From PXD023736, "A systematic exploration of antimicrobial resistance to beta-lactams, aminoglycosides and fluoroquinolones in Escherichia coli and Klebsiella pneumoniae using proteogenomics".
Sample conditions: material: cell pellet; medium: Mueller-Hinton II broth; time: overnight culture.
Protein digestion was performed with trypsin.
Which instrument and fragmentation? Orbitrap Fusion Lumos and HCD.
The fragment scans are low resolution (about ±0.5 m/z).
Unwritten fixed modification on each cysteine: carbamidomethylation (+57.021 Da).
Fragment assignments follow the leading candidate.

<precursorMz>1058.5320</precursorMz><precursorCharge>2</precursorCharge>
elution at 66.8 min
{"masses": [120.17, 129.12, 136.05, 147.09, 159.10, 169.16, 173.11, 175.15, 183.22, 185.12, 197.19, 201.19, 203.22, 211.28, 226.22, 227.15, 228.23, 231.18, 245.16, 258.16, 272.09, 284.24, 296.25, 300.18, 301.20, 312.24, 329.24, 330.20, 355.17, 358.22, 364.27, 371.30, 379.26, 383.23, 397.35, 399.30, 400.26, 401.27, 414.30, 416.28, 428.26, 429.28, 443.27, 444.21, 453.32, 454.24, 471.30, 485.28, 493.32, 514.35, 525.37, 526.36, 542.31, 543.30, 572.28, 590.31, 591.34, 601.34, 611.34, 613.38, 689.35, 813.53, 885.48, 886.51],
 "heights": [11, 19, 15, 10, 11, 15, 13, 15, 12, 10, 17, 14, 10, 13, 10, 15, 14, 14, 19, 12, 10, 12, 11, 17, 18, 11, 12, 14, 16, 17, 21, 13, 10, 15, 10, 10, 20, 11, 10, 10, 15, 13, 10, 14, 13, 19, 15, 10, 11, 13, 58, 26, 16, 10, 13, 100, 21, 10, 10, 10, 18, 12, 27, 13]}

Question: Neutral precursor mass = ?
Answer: 2115.049 Da, the result of (m/z minus 1.00728) times 2.

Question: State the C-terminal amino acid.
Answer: Lysine, K.

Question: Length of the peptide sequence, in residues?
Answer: 20 amino acid residues.

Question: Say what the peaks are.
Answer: y1 147.09; y3 364.27; y4 493.32; y5 590.31; y6 689.35; y8 885.48; b2 228.23; b4 400.26; y1-H2O 129.12; b4-NH3 383.23; a5 471.30; a6 542.31; a7 613.38; Imm-F 120.17; Imm-W 159.10; y5 isotope 591.34; y8 isotope 886.51

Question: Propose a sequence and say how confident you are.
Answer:
1. VQGDVAAWFGSLPVVPEGCK	secure, 98%

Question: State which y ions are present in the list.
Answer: y1, y3, y4, y5, y6 and y8.

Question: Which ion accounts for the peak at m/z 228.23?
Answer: m/z 228.23 represents b2, namely the first 2 residues (VQ), charge 1+.

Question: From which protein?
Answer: Bifunctional polyhydroxybutyrate synthase / ABC transporter periplasmic binding protein (ydcS, P76108), residues 311 to 330.